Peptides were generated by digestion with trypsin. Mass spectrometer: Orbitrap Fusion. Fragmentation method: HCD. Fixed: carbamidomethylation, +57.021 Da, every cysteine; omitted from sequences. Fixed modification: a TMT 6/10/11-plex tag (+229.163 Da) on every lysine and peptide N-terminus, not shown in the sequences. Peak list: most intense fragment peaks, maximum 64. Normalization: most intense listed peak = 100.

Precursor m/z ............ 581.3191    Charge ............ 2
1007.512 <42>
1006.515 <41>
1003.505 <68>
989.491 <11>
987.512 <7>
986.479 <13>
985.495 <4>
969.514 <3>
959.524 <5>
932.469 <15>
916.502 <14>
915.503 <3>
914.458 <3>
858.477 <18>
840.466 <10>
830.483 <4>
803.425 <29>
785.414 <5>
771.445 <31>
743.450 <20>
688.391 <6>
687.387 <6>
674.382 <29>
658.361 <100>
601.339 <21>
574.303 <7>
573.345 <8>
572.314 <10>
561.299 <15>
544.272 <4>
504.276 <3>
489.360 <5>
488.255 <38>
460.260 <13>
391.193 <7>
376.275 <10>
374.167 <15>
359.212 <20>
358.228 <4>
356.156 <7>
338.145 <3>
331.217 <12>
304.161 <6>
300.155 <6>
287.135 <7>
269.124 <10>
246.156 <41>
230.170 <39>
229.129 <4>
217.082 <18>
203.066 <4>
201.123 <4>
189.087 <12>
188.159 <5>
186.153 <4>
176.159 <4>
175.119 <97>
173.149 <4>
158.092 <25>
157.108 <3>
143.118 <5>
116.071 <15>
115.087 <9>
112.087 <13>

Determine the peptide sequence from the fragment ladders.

Since the precursor at m/z 581.3191 has charge 2+, its neutral mass is 1160.624 Da.

With water plus a proton (19.018) as the starting point, the y ladder from the C-terminus reads:
y1 175.119: +156.101 = R
y2 304.161: +129.042 = E
y3 391.193: +87.032 = S
y4 504.276: +113.083 = L/I
y5 561.299: +57.023 = G
y6 674.382: +113.083 = L/I
y7 803.425: +129.043 = a gap consistent with E
What is left from the last y ion to MH+: 358.21 = E with the terminal +229.16

The b series is read from the N-terminus and starts from a proton (1.007):
b1 359.212: +358.205 = E with the terminal +229.16
b2 488.255: +129.043 = a gap consistent with E
b3 601.339: +113.084 = L/I
b4 658.361: +57.022 = G
b5 771.445: +113.084 = L/I
b6 858.477: +87.032 = S
b7 987.512: +129.035 = E
Last b ion to MH+ minus water: 156.11 = R

Result: E[129.043 Da]LGLSER, incomplete where a mass is shown. Each L may be isoleucine.

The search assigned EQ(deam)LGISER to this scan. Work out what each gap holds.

129.043: Q(deam), 129.043 by calculation
Calculated mass 1160.624 Da; observed 1160.624 Da.

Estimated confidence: very high, 99%
Assigned peaks: [(658.361, "b4"), (175.119, "y1"), (230.170, "whole tag"), (488.255, "b2"), (771.445, "b5"), (674.382, "y6"), (803.425, "y7"), (158.092, "y1-NH3"), (601.339, "b3"), (359.212, "b1"), (743.450, "a5"), (217.082, "int(SE)"), (858.477, "b6"), (561.299, "y5"), (374.167, "y3-NH3"), (460.260, "a2"), (112.087, "R-NH3 immonium"), (189.087, "int(SE-CO)"), (331.217, "a1"), (840.466, "b6-H2O"), (572.314, "precursor-H2O²⁺"), (573.345, "a3"), (287.135, "y2-NH3"), (987.512, "b7"), (391.193, "y3"), (300.155, "int(Q(deam)LG)"), (304.161, "y2"), (959.524, "a7"), (785.414, "y7-H2O"), (830.483, "a6"), (544.272, "y5-NH3"), (201.123, "int(IS)"), (157.108, "y1-H2O"), (969.514, "b7-H2O"), (504.276, "y4")]